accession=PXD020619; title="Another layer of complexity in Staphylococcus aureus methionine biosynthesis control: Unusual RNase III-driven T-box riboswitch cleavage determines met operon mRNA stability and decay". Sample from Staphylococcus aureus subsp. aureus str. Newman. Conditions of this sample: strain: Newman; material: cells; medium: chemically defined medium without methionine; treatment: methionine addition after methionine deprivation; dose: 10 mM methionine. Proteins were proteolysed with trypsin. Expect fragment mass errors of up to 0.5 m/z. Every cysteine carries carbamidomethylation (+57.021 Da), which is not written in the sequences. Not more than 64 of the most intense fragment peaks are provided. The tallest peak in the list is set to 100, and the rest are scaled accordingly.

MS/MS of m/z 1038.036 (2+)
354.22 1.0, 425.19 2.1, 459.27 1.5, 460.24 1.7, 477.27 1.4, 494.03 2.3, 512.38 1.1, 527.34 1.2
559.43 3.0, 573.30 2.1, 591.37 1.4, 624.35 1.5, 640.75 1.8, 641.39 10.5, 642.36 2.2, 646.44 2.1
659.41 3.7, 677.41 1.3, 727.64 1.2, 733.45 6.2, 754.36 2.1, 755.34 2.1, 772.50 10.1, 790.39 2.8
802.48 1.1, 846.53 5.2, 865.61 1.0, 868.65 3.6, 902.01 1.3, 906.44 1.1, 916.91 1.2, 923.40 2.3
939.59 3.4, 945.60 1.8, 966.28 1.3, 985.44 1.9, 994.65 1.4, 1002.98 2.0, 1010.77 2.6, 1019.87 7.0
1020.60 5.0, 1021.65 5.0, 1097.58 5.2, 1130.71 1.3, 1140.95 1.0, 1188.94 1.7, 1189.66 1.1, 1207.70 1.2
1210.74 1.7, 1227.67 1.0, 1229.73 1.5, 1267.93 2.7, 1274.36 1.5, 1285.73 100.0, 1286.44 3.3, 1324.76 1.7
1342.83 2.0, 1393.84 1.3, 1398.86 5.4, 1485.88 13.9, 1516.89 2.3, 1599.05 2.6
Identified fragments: y5 (559.43); y6 (646.44); y7 (733.45); y8 (846.53); y9 (945.60); y12 (1285.73); y13 (1398.86); y14 (1485.88); y15 (1599.05); b8 (790.39); b12 (1229.73); b13 (1342.83); b15 (1516.89); b6-NH3 (573.30); b7-H2O (659.41); b8-H2O (772.50)
Matches:
- NGASFISIPQDVISSPVESK - near certain
PTMs: none; Formula: C91H147N23O32; Theoretical neutral mass: 2074.0582 Da; Explained intensity: 62%; Bond coverage: 9 of 19; Taxon: Staphylococcus aureus